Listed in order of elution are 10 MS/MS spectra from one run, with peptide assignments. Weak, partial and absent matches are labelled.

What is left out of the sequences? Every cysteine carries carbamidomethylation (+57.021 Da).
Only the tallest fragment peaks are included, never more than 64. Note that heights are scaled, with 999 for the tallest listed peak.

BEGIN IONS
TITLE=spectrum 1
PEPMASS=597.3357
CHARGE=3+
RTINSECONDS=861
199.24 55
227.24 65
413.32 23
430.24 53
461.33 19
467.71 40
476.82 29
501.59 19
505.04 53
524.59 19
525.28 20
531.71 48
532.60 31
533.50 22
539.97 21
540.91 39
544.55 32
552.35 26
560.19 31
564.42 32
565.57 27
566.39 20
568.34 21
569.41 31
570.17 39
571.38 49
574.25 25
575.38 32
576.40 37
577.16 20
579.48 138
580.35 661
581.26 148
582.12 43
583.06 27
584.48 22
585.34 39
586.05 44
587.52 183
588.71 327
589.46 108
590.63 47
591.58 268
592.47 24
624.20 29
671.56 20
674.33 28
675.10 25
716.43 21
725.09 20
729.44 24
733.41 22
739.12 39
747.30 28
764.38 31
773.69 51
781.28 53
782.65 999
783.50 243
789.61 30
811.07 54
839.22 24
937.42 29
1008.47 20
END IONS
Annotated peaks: 782.65 -> y7 | 591.58 -> parent-H2O+++ | 783.50 -> y7 M+1 | 199.24 -> b2
Likeliest peptide: VVAAVDLIVQNHAGLDR (fair, 65%)

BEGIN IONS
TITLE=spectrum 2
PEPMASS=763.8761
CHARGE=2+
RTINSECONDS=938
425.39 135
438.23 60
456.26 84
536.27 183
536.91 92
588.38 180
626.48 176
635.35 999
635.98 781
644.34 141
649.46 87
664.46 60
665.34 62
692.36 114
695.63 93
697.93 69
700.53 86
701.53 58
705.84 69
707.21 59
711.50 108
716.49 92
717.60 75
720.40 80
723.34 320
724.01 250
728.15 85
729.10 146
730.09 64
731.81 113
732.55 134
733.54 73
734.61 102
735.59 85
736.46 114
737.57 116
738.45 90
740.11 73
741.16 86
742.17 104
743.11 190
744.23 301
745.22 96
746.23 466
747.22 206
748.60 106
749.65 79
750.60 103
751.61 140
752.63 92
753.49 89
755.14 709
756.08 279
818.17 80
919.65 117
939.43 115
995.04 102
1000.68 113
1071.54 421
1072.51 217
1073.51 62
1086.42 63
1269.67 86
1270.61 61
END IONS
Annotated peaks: 635.35 -> y11++ | 755.14 -> parent-H2O++ | 1071.54 -> y9 | 1072.51 -> y9 M+1 | 536.27 -> y9++ or b6-NH3 | 588.38 -> y5 | 939.43 -> b9 | 716.49 -> y6 | 1269.67 -> y11 | 456.26 -> b5 | 720.40 -> y13++ | 665.34 -> b7-NH3 | 1270.61 -> y11 M+1 | 438.23 -> b5-H2O | 664.46 -> b7-H2O
Likeliest peptide: SGLPTPEEQPTSQR (good, 90%)

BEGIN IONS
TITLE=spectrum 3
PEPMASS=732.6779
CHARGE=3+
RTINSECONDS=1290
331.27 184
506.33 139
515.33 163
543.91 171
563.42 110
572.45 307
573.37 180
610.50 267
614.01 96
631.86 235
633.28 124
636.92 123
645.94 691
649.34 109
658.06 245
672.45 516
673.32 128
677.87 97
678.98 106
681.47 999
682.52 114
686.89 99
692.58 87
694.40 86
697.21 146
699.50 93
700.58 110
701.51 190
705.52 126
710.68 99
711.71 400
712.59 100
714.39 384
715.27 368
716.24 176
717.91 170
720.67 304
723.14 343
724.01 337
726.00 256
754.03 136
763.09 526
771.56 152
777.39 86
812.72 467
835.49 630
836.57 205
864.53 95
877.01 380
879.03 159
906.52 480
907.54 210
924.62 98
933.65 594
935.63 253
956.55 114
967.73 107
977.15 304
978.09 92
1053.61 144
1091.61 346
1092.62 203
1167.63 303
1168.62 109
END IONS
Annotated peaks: 681.47 -> b13++ | 645.94 -> b12++ | 835.49 -> y7 | 933.65 -> b17++ | 763.09 -> b14++ | 672.45 -> y6 | 906.52 -> y8 | 812.72 -> b15++ | 877.01 -> b16++ | 572.45 -> b11++ | 977.15 -> b18++ | 1167.63 -> y11 | 658.06 -> y12++ | 907.54 -> y8 M+1 | 836.57 -> y7 M+1 | 701.51 -> y13++ | 331.27 -> y3 | 543.91 -> b10++ | 515.33 -> b9++ | 1053.61 -> y9 | 754.03 -> b14-H2O++ | 673.32 -> y6 M+1 | 636.92 -> b12-H2O++ | 956.55 -> y18++ | 563.42 -> b11-H2O++ | 1168.62 -> y11 M+1 | 924.62 -> b17-H2O++ | 777.39 -> b7-H2O | 694.40 -> b6
Likeliest peptide: FHHGTNTSM[Oxidation]GGFAYVEISPK (firm, 99%)

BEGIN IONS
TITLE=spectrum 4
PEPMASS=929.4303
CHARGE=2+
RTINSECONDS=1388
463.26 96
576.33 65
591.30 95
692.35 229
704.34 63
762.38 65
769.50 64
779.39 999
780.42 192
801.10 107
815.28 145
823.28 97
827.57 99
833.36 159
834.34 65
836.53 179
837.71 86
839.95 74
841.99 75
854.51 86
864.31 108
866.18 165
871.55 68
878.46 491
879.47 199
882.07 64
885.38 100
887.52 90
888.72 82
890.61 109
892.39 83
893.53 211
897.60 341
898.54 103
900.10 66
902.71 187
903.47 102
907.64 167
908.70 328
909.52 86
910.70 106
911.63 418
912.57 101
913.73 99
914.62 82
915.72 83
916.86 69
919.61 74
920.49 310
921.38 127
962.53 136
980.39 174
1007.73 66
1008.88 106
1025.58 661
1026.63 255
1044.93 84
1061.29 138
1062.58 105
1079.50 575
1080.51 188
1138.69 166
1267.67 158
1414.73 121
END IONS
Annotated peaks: 779.39 -> y7 | 1025.58 -> y9 | 1079.50 -> b10 | 878.46 -> y8 | 920.49 -> parent-H2O++ | 1026.63 -> y9 M+1 | 692.35 -> y6 | 879.47 -> y8 M+1 | 780.42 -> y7 M+1 | 1080.51 -> b10 M+1 | 836.53 -> y15++ | 980.39 -> b9 | 1138.69 -> y10 | 833.36 -> b8 | 1267.67 -> y11 | 815.28 -> b8-H2O | 1414.73 -> y12 | 801.10 -> y14++ | 463.26 -> y4 | 591.30 -> y5 or b6 | 834.34 -> b8 M+1 | 762.38 -> y7-NH3
Likeliest peptide: GEAGEM[Oxidation]ELFVSTQNTTK (firm, 99%)

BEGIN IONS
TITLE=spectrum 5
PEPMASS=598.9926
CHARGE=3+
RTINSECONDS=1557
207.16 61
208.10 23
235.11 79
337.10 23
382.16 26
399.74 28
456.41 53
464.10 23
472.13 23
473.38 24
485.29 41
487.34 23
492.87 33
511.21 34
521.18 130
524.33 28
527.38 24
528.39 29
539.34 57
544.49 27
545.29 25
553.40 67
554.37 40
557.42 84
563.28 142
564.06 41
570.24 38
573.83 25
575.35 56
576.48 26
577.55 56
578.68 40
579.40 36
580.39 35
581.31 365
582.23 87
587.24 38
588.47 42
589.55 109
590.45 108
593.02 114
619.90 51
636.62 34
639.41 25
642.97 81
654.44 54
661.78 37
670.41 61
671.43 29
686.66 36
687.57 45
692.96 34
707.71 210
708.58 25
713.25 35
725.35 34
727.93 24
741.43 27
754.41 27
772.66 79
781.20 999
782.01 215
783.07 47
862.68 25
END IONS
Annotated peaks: 781.20 -> y13++ | 707.71 -> y12++ | 563.28 -> b9++ | 521.18 -> y13+++ | 593.02 -> parent-H2O+++ | 557.42 -> y5 | 642.97 -> y11++ | 235.11 -> b2 | 207.16 -> a2 | 456.41 -> y4 | 511.21 -> b4 | 382.16 -> b3 | 639.41 -> b5
Likeliest peptide: AYFEKTQEQLTPLVK (firm, 99%)

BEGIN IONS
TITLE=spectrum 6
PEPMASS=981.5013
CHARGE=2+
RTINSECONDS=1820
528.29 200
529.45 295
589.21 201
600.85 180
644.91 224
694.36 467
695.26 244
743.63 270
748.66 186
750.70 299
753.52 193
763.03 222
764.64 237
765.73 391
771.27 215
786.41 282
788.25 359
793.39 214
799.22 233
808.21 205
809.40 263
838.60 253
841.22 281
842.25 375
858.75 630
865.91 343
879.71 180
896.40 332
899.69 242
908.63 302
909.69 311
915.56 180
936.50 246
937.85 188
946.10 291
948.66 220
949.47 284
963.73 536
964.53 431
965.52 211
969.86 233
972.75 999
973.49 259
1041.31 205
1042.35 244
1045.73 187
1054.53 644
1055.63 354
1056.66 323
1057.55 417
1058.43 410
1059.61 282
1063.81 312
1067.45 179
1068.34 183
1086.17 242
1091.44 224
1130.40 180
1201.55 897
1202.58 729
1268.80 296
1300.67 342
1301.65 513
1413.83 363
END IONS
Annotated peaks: 972.75 -> parent-H2O++ | 1201.55 -> y10 | 1202.58 -> y10 M+1 | 1054.53 -> y9 | 858.75 -> y15++ | 694.36 -> y5 | 1413.83 -> y12 | 1055.63 -> y9 M+1 | 1300.67 -> y11 | 896.40 -> y7 | 908.63 -> b8 or b16++ | 1268.80 -> b12 | 809.40 -> y6 | 695.26 -> y5 M+1 | 808.21 -> y14++
Likeliest peptide: VFTNSLVFGTSDRVYEK (firm, 99%)

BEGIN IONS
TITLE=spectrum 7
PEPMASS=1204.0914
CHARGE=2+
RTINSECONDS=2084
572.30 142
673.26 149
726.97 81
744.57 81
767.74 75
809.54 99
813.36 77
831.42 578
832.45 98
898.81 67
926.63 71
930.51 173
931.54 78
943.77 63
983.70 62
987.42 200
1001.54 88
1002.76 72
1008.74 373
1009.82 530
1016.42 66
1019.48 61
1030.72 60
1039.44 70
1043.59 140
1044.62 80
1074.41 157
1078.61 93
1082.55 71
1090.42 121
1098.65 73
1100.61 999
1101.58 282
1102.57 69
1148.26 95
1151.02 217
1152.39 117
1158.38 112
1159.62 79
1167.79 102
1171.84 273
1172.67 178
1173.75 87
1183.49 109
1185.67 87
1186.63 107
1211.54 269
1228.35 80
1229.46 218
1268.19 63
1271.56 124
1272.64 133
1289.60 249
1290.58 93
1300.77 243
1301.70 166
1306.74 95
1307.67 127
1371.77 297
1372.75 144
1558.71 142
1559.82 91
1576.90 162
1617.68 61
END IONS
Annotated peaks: 1100.61 -> y12 | 831.42 -> y9 | 1371.77 -> y15 | 1101.58 -> y12 M+1 | 1289.60 -> b13-H2O | 1300.77 -> y14 | 930.51 -> y10 | 1301.70 -> y14 M+1 | 1576.90 -> b16 | 673.26 -> y7 | 1372.75 -> y15 M+1 | 572.30 -> y6 | 1043.59 -> y11 | 1307.67 -> b13 | 1090.42 -> b11-NH3 | 1044.62 -> y11 M+1 | 931.54 -> y10 M+1 | 813.36 -> y9-H2O | 1082.55 -> y12-H2O | 1019.48 -> b10-NH3
Likeliest peptide: SFVASNDESVATVGLVSATGPGGER (good, 90%)

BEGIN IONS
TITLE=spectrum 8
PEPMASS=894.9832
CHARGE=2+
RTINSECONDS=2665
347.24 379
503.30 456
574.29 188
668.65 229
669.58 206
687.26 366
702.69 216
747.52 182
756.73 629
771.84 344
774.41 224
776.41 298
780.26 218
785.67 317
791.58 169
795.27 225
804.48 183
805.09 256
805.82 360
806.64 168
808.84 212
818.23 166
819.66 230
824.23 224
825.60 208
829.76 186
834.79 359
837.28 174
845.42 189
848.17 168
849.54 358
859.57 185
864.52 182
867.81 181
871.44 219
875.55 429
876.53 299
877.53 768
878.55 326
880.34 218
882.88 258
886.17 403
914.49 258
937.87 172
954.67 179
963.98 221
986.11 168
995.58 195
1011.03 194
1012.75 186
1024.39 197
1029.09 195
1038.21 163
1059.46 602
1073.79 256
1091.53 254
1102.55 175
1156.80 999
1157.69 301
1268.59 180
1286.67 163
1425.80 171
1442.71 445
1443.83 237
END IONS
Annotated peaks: 503.30 -> y5 | 1442.71 -> b15 | 875.55 -> y9 | 886.17 -> parent-H2O++ | 347.24 -> y3 | 687.26 -> y7 | 876.53 -> y9 M+1 | 914.49 -> b9 | 1091.53 -> y11 | 1443.83 -> b15 M+1 | 774.41 -> y8 | 574.29 -> y6 | 1268.59 -> b13-H2O | 1102.55 -> b11 | 1286.67 -> b13
Likeliest peptide: GSVLLDLSETSLAGVAEK (good, 90%)

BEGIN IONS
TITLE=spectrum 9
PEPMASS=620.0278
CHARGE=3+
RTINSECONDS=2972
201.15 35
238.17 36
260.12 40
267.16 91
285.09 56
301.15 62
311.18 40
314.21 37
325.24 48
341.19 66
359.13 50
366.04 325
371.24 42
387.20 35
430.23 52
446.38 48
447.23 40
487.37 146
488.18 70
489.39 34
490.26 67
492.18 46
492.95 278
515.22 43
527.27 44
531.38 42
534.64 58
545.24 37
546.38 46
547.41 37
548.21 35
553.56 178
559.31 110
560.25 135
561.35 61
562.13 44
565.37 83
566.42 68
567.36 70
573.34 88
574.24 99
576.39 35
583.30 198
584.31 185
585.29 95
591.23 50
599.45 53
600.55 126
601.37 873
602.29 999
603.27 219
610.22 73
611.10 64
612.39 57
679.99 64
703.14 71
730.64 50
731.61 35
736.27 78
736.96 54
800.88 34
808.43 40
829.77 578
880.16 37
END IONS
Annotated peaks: 601.37 -> y5 | 829.77 -> y14++ | 366.04 -> y6++ | 583.30 -> y5-H2O | 553.56 -> y14+++ | 679.99 -> y12++ | 260.12 -> y2 | 880.16 -> y15++ | 201.15 -> b2 | 387.20 -> b3
Likeliest peptide: VTWIQASTLKELLDLK (firm, 98%)

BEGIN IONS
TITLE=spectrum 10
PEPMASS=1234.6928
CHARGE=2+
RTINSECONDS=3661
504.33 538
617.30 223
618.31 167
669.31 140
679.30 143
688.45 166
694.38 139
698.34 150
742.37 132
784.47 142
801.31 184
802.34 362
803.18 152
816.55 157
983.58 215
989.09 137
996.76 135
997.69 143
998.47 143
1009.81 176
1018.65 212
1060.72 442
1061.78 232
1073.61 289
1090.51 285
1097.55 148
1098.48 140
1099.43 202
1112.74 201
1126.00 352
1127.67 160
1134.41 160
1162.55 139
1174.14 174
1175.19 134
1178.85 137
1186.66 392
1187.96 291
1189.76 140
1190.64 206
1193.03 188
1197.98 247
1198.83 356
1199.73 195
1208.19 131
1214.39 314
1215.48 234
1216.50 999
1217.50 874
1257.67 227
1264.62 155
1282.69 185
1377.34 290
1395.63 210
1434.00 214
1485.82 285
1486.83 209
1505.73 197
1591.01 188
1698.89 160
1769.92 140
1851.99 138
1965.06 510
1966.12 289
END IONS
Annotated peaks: 504.33 -> y4 | 1965.06 -> b20 | 1186.66 -> y11 | 1073.61 -> y10 | 1966.12 -> b20 M+1 | 1485.82 -> y14 | 1257.67 -> y12 | 617.30 -> y5 | 983.58 -> b10 | 1395.63 -> b14 | 1486.83 -> y14 M+1 | 1282.69 -> b13 | 688.45 -> y6 | 1698.89 -> y16 | 816.55 -> y8 | 1264.62 -> b13-H2O | 1769.92 -> y17 | 1851.99 -> b19 | 742.37 -> a8 or y7-NH3
Likeliest peptide: VNTLSALANVDLALEQGAALPLFK (firm, 99%)

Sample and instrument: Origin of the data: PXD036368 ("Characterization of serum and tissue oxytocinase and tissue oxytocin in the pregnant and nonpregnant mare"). Derived from Equus caballus. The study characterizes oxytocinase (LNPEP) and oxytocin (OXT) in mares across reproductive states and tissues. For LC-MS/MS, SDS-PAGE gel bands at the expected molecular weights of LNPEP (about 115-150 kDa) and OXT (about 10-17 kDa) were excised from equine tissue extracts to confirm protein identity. Digestion: trypsin. Acquisition instrument: Orbitrap Fusion. Fragment tolerance: 0.5 m/z.